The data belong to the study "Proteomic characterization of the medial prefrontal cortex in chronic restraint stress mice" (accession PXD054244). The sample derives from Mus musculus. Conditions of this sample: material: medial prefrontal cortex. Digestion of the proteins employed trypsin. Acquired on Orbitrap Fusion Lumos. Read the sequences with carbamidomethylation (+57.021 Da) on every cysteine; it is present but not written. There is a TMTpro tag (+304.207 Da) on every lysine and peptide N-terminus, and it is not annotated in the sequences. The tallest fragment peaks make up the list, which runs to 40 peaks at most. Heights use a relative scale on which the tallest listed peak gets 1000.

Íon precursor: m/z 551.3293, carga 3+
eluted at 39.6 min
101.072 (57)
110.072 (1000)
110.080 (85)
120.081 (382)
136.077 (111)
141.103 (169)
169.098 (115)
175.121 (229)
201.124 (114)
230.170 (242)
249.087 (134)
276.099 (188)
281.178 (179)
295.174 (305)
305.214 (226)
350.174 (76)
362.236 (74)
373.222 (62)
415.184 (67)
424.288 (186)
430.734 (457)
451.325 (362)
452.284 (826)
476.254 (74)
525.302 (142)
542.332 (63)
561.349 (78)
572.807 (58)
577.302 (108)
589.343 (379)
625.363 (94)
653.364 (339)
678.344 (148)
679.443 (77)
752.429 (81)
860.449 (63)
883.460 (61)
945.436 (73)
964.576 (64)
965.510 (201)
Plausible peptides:
- FHVGDLEVK	confident
Chemical formula: C64[13C]14H124N14[15N]4O20
Calculated monoisotopic mass: 1650.9590 Da
Mass error: +4.3 ppm
Explained intensity: 59%
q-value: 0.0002
Precursor neutral mass: 1650.966 Da
Assigned peaks:
ion	m/z
imm(H)	110.072
imm(F)	120.081
b2++	295.174
whole tag	305.214
b4++	373.222
internal-GDLE	415.184
a1+	424.288
b5++	430.734
y1+	451.325
b1+	452.284
a2+	561.349
b2+	589.343
y3+	679.443
b5+	860.449
y6+	964.576